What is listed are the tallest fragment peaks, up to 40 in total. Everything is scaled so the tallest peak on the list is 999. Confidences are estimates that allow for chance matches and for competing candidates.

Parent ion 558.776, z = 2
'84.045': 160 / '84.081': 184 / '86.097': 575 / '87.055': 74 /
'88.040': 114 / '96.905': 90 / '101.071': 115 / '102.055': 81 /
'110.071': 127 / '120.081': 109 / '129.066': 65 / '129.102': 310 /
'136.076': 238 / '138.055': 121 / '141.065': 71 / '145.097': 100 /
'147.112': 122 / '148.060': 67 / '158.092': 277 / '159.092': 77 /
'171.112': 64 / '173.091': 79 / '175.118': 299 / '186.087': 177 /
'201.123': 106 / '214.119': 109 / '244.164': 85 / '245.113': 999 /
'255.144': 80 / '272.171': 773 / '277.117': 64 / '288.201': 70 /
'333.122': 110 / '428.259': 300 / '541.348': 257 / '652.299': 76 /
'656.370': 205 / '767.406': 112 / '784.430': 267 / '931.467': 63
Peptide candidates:
- NAM[Oxidation]QDLGVPR | very high, 99%
Molecular formula: C45H77N15O16S
Matched intensity: 55%
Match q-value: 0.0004
Precursor neutral mass: 1115.537 Da
Residues whose order the peaks leave open: N1-A2, G7-V8
Ion assignments: 175.118 is y(1), 272.171 is y(2), 428.259 is y(4), 541.348 is y(5), 656.370 is y(6), 784.430 is y(7), 931.467 is y(8), 186.087 is b(2), 333.122 is b(3), 255.144 is y(2)-NH3, 767.406 is y(7)-NH3, 87.055 is a(1), 158.092 is a(2), 171.112 is int(LG), 84.045 is immonium Q-NH3, 86.097 is immonium L/I, 88.040 is immonium D, 101.071 is immonium Q

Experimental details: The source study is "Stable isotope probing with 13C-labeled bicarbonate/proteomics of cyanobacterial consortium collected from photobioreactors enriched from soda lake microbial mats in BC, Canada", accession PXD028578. The sample originates from Phormidium sp. OSCR. Sample details: material: cell pellet; treatment: 13C-bicarbonate (2% 13C); setting: stirred photobioreactor, 16:8 h light:dark. Cleaved with trypsin. The peptide ions were fragmented by HCD; the mass spectrometer was Q Exactive.